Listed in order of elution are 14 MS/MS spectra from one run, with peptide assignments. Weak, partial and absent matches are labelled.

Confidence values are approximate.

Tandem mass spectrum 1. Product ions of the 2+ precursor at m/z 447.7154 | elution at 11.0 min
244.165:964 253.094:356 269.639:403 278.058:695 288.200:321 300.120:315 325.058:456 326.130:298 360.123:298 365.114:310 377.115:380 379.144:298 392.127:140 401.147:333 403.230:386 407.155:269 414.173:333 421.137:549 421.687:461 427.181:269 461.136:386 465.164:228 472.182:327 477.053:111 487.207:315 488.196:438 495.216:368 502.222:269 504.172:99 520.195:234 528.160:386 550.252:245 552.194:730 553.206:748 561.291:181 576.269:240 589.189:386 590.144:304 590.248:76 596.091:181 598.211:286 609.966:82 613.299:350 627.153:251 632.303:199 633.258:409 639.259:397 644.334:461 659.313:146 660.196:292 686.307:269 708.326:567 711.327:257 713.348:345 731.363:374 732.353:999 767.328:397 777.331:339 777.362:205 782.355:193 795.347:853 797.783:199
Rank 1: VSM[+15.9949]TTDPK, probability 0.99
Elemental formula: C36H63N9O15S
Mass error: -0.2 ppm
From protein: Ornithine carbamoyltransferase (argF, Q9A653)
Residues: 209-216
Residues the ladder does not order: T4-D6, P7-K8
Explained peaks: y2 at 244.17, y7 at 795.35, y6 at 708.33, b6-H2O at 633.26, y7-H2O at 777.33, y5 at 561.29

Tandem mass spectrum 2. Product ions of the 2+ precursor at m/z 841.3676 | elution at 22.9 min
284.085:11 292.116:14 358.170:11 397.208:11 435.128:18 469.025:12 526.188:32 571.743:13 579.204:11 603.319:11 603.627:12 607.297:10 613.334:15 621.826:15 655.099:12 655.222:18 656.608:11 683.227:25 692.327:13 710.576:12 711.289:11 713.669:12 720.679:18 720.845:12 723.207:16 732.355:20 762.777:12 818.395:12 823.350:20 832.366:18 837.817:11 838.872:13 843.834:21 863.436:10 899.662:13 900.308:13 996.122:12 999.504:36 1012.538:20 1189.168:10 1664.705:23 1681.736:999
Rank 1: DEGDHEPAVEVEAER, probability 0.60; or none of these, probability 0.40
Explained peaks: precursor at 1681.74, y9 at 999.50, b6 at 683.23, y6 at 732.36, precursor-H2O++ at 832.37, b3-H2O at 284.09, y3-NH3 at 358.17, y5 at 603.32

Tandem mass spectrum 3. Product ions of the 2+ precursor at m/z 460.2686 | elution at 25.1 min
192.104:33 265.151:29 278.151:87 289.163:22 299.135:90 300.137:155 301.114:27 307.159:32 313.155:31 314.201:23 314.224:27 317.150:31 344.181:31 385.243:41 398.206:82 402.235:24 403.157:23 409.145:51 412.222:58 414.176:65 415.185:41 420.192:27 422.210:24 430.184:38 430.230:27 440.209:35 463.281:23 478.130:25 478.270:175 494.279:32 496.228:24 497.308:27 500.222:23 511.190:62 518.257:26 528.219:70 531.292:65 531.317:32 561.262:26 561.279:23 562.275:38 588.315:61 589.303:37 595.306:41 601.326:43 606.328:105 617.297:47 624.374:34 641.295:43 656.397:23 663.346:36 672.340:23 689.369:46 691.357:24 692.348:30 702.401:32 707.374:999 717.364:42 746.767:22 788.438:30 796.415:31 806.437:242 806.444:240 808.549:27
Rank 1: IVTQSIMK, probability 0.99
Elemental formula: C40H74N10O12S
Mass error: +2.0 ppm
From protein: Aerobic-type carbon monoxide dehydrogenase, large subunit CoxL (CCNA_00021, A0A0H3C4A2)
Residues: 474-481
Residues the ladder does not order: S5-I6, M7-K8
Explained peaks: y6 at 707.37, y7 at 806.44, y4 at 478.27, y5 at 606.33, y2 at 278.15, y5-H2O at 588.32, y6-H2O at 689.37, y5-NH3 at 589.30, b6-H2O at 624.37, y7-H2O at 788.44, int. TQSI at 430.23

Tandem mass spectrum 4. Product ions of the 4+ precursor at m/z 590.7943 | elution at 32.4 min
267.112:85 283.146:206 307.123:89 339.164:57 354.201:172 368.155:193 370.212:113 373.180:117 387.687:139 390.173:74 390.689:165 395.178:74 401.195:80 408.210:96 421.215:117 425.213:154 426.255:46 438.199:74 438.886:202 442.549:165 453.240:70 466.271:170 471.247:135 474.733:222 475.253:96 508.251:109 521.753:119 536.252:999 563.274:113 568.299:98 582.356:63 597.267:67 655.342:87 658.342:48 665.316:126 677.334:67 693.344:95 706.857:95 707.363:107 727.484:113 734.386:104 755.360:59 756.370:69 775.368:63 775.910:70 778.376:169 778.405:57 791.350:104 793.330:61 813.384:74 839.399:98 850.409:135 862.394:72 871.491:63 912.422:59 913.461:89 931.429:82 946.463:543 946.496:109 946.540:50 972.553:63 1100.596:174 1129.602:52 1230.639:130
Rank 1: HETPAPTGASPPSLAPASTHMFR, probability 0.90
Elemental formula: C103H158N30O32S
Mass error: +4.3 ppm
From protein: Glucosamine-6-phosphate deaminase (CCNA_00453, A0A0H3C5F8)
Residues: 9-31
Residues the ladder does not order: H1-E2, P4-A5, P6-A9, P12-A15, S18-H20, M21-R23
Explained peaks: b5 at 536.25, y8 at 946.46, y12+++ at 438.89, b3 at 368.16, int. PPSLA at 466.27, y6 at 778.38, y7++ at 425.21, y13+++ at 471.25, b12-H2O++ at 563.27, a5 at 508.25, b2 at 267.11, b10-H2O at 931.43, b9 at 862.39, y3 at 453.24, b16++ at 756.37

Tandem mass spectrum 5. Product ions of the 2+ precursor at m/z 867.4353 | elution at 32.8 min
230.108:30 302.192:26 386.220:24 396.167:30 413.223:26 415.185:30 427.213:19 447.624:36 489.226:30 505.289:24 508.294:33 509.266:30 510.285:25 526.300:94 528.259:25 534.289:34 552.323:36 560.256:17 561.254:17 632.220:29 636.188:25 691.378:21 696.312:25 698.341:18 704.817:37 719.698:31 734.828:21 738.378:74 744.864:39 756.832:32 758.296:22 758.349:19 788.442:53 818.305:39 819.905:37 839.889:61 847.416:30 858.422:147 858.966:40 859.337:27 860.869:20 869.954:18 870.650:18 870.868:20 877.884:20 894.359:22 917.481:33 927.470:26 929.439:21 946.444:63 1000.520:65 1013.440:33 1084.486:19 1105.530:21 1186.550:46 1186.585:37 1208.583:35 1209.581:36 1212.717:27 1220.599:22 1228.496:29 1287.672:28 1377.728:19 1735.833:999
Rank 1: EVWYRPDVYPQGPK, probability 0.60; or none of these, probability 0.40
Explained peaks: precursor-H2O++ at 858.42, y5 at 526.30, y9 at 1000.52, b7 at 946.44, y7 at 788.44, y12-NH3++ at 744.86, b9 iso1 at 1209.58, b9 at 1208.58, y5-NH3 at 509.27, b7-NH3 at 929.44, b4-H2O at 560.26

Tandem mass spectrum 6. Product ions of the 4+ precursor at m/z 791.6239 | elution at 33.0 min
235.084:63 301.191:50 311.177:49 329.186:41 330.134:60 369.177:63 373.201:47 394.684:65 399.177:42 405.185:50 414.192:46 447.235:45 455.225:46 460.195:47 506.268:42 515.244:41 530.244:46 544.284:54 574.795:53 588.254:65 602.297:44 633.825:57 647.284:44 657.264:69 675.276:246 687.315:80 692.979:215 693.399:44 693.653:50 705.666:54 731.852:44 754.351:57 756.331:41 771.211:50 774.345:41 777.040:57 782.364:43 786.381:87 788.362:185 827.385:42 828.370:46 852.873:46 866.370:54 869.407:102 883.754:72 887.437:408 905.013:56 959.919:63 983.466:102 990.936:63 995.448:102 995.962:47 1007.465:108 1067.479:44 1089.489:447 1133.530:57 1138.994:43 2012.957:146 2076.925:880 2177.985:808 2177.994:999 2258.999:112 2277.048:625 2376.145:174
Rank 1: TVGADAC[+57.0215]LVVTPYYNRPSQEGM[+15.9949]YQHYK, probability 0.90
Elemental formula: C139H207N37O44S2
Mass error: +4.0 ppm
From protein: 4-hydroxy-tetrahydrodipicolinate synthase (dapA, Q9A900)
Residues: 97-123
Residues the ladder does not order: T1-A4, D5-A6, P12-Y14, N15-Q24, H25-K27
Explained peaks: y16 at 2076.93, y17 at 2177.99, y18 at 2277.05, y17++ at 1089.49, b9 at 887.44, b7 at 675.28, y16+++ at 692.98, b8 at 788.36, y19 at 2376.15, y18-H2O at 2259.00, y8-CH4SO at 1007.47, b9-H2O at 869.41, y21+++ at 883.75, b7-H2O at 657.26, a4 at 301.19, b4-H2O at 311.18, y3 at 447.24, a7 at 647.28, y13++ at 827.39, b4 at 329.19, b6 at 515.24

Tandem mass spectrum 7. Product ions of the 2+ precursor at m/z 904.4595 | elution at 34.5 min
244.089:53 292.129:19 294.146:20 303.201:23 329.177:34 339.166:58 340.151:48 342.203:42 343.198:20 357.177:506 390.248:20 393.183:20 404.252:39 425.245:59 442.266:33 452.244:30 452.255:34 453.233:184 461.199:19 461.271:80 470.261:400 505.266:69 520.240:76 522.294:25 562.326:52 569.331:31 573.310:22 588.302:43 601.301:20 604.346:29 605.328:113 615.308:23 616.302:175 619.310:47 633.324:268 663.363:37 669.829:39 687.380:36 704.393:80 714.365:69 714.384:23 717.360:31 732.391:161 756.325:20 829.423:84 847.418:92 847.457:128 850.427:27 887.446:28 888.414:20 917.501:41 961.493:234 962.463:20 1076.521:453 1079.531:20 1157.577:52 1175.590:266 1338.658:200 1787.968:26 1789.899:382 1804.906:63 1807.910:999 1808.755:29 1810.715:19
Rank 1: QDLLYVDGGPSTTGTVGK, probability 0.99
Elemental formula: C78H126N20O29
Mass error: +2.5 ppm
From protein: Beta-ketoacyl-[acyl-carrier-protein] synthase III (fabH, Q9A8I4)
Residues: 192-209
Residues the ladder does not order: Q1-D2, P10-S11, V16-K18
Explained peaks: precursor at 1807.91, b3 at 357.18, y12 at 1076.52, b4 at 470.26, b5 at 633.32, y13 at 1175.59, y11 at 961.49, y14 at 1338.66, b4-NH3 at 453.23, b5-NH3 at 616.30, b6 at 732.39, y9 at 847.46, a5 at 605.33, b7 at 847.42, a6 at 704.39, y5 at 461.27, int. DLLY at 505.27, b3-H2O at 339.17, b2 at 244.09, y13-H2O at 1157.58, b3-NH3 at 340.15, y13++ at 588.30, int. DLL at 342.20, y14++ at 669.83, y4 at 404.25, y7 at 663.36, b4-H2O at 452.26, a4 at 442.27, y15-H2O++ at 717.36, y10-NH3 at 887.45, b6-H2O at 714.38, b5-H2O at 615.31, y3 at 303.20

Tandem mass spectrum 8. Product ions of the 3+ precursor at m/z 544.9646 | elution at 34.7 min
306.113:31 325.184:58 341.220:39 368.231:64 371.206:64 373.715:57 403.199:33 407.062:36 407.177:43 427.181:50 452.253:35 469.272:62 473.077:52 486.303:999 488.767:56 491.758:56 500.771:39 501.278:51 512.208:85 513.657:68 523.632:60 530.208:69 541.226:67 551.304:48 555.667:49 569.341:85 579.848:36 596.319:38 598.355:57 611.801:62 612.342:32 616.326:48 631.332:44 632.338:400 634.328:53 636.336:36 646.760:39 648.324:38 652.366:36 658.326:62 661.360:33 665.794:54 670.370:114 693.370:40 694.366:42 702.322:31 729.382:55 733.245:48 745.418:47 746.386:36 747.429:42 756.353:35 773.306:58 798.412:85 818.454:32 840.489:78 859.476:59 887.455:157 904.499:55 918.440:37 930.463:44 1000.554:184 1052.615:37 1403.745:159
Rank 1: TKPAFSPSALM[+15.9949]PLTR, probability 0.90
Elemental formula: C73H121N19O21S
Mass error: +0.9 ppm
From protein: Phenylalanine--tRNA ligase beta subunit (pheT, Q9A9E5)
Residues: 699-713
Residues the ladder does not order: T1-K2, P3-S6, S8-A9, P12-R15
Explained peaks: y4 at 486.30, b6 at 632.34, b10 at 1000.55, y13 at 1403.75, b9 at 887.46, b13-H2O++ at 670.37, y5-CH4SO at 569.34, b8-H2O at 798.41, y8-CH4SO at 840.49, y4-NH3 at 469.27, precursor-CH4SO+++ at 523.63, y6++ at 373.72, y8 at 904.50, b7 at 729.38, y9++ at 501.28, y13-H2O++ at 693.37, b10++ at 500.77, int. PAFS at 403.20

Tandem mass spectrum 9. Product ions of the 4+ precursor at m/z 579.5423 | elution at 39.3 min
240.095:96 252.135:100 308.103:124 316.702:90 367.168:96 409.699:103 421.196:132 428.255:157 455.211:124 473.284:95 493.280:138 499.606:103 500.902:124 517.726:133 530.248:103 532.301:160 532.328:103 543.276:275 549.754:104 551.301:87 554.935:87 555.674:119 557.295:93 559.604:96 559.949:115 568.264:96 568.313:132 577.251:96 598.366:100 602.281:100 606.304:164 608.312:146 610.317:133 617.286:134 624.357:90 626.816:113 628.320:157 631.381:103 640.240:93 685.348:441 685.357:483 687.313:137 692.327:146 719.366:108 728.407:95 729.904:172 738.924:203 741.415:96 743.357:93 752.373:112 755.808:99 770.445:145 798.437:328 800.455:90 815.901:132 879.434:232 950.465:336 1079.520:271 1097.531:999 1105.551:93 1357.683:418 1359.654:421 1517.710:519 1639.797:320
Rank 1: KALDEAGIC[+57.0215]FLFAQAHHGAMK, probability 0.99
Elemental formula: C103H159N29O28S2
Mass error: +2.2 ppm
From protein: Anthranilate phosphoribosyltransferase (trpD, B8GWP8)
Residues: 142-162
Residues the ladder does not order: K1-D4, Q14-H16, H17-K21
Explained peaks: y10 at 1097.53, y13 at 1517.71, b7 at 685.35, y12 at 1357.68, y9 at 950.47, b8 at 798.44, y5 at 543.28, y8 at 879.43, b4 at 428.26, b6 at 628.32, a8 at 770.45, b6-H2O at 610.32, y14++ at 815.90, b5 at 557.30, b10 at 1105.55

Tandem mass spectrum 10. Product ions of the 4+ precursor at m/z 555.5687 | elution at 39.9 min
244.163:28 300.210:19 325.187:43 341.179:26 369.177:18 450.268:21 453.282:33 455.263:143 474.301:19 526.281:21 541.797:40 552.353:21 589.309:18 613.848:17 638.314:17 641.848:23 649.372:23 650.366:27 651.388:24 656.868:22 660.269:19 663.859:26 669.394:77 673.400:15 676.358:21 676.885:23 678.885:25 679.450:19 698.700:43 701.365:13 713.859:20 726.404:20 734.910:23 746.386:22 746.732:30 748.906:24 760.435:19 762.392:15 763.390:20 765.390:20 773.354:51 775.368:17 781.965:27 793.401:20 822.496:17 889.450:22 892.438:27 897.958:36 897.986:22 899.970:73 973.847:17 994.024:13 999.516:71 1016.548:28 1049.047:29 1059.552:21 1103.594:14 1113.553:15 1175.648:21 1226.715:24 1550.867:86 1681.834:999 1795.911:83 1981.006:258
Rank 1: IRDWSDLIKPGVAVITPNPK, probability 0.90
Elemental formula: C102H167N27O28
Mass error: -0.8 ppm
From protein: ABC-type sulfate transport system, periplasmic component (CCNA_00288, A0A0H3C475)
Residues: 148-167
Residues the ladder does not order: I1-D6, K9-A13, I15-T16, P17-N18, P19-K20
Explained peaks: y4 at 455.26, b14 at 1550.87, y6 at 669.39, b8 at 999.52, b6 at 773.35, y2 at 244.16, y3-NH3 at 341.18, y6-H2O at 651.39, b13++ at 726.40

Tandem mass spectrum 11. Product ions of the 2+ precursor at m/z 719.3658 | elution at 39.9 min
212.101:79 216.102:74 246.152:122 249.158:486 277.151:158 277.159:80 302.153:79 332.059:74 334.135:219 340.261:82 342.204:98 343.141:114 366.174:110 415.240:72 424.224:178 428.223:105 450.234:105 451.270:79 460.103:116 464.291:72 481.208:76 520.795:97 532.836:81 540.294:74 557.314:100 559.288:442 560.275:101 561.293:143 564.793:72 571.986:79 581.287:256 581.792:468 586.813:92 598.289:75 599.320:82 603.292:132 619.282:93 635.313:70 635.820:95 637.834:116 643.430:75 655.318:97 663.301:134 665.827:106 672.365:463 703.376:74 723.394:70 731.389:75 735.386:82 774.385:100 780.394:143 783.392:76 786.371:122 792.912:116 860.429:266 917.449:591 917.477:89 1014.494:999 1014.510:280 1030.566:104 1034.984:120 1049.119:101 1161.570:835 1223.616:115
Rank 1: YIFPGGMLPSEAR, probability 0.99
Elemental formula: C66H100N16O18S
Mass error: +3.4 ppm
From protein: Cyclopropane-fatty-acyl-phospholipid synthase (CCNA_01494, A0A0H3C6R6)
Residues: 322-334
Residues the ladder does not order: P9-E11, A12-R13
Explained peaks: y11 at 1161.57, y9 at 917.45, a2 at 249.16, y6 at 672.37, y5 at 559.29, y10 at 1014.51, y8 at 860.43, y11++ at 581.29, b3 at 424.22, b2 at 277.15, y2 at 246.15, y7-NH3 at 786.37, y12++ at 637.83, int. PGGM at 343.14, int. PGG at 212.10, int. GML at 302.15, b6 at 635.31

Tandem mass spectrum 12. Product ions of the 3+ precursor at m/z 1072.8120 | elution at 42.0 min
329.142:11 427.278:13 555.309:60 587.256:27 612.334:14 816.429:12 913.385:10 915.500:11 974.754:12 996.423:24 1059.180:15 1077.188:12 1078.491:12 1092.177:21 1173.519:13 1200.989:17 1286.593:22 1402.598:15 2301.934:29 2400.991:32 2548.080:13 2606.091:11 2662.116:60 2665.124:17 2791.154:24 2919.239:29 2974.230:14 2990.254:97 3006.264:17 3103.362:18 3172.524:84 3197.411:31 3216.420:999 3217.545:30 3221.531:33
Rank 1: LIAQEGGFVYDADSYADDLPYWDDQHGR, probability 0.90
Elemental formula: C144H198N36O49
Mass error: +1.0 ppm
From protein: Chitooligosaccharide deacetylase (CCNA_02688, A0A0H3CB99)
Residues: 173-200
Residues the ladder does not order: Y10-D18, P20-Y21, W22-R28
Explained peaks: precursor at 3216.42, y26 at 2990.25, b5 at 555.31, y23 at 2662.12, y20 at 2400.99, y25 at 2919.24, y19 at 2301.93, y9++ at 587.26, y24 at 2791.15, y10 at 1286.59, y27 at 3103.36, y20++ at 1200.99, b6 at 612.33, y9 at 1173.52, y21 at 2548.08, b8 at 816.43, b9 at 915.50, y7 at 913.39

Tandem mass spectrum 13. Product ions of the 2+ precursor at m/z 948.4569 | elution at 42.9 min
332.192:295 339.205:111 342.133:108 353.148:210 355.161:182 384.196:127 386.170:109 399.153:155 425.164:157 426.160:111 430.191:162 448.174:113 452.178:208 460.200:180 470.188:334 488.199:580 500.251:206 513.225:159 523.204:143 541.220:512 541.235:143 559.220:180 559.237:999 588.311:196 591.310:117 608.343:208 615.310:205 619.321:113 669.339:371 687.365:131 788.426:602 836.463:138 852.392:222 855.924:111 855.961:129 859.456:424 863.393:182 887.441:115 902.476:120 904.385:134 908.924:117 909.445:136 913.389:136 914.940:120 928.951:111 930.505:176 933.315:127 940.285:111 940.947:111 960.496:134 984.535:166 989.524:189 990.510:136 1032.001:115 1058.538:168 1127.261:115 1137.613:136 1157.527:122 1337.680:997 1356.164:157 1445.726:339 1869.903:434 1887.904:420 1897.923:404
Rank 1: EGETAAPQEFIDYLQGK, probability 0.90
Elemental formula: C84H126N20O30
Mass error: +2.3 ppm
From protein: 3-methylmercaptopropionyl-CoA ligase (CCNA_00970, A0A0H3C895)
Residues: 493-509
Residues the ladder does not order: E1-A5, P7-E9, I11-D12, Y13-L14, Q15-K17
Explained peaks: b6 at 559.24, y11 at 1337.68, b5 at 488.20, b6-H2O at 541.22, y11++ at 669.34, b5-H2O at 470.19, y3 at 332.19, y5 at 608.34, int. PQEFI at 615.31, int. PQE at 355.16, b4-H2O at 399.15, y7 at 836.46, b9 at 913.39, y5-NH3 at 591.31

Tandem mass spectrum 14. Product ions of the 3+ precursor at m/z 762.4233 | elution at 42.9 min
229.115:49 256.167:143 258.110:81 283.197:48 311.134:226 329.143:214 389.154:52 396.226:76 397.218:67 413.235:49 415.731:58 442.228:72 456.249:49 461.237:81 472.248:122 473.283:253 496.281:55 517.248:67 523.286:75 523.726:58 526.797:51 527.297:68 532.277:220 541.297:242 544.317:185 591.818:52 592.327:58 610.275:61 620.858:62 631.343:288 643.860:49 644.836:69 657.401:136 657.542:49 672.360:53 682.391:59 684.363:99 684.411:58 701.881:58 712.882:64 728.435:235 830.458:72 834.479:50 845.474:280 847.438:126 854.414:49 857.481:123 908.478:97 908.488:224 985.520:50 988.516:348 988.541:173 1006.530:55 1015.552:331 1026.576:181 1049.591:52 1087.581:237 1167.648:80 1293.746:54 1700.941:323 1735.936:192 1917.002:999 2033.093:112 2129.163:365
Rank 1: GVVITDVRPLADGFTIVAQDAK, probability 0.90
Elemental formula: C102H169N27O32
Mass error: +2.3 ppm
From protein: Outer-membrane lipoproteins carrier protein (CCNA_03820, A0A0H3CEG1)
Residues: 137-158
Residues the ladder does not order: G1-V2, V7-F14, T15-I16, Q19-K22
Explained peaks: y18 at 1917.00, y20 at 2129.16, y19++ at 1015.55, y16 at 1700.94, y6 at 631.34, y8 at 845.47, y17++ at 908.49, y5 at 532.28, b3 at 256.17, y4 at 461.24

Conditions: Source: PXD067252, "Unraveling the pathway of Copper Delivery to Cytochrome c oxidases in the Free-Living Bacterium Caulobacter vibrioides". Taxonomy: Caulobacter vibrioides NA1000. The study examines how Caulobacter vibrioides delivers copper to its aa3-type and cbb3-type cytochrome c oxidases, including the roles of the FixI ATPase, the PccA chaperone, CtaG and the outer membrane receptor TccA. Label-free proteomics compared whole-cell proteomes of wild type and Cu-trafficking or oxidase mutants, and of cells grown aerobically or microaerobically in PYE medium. The sample: strain: NA1000; material: whole cells. Peptides were generated by digestion with trypsin. The measurements were made on timsTOF Pro.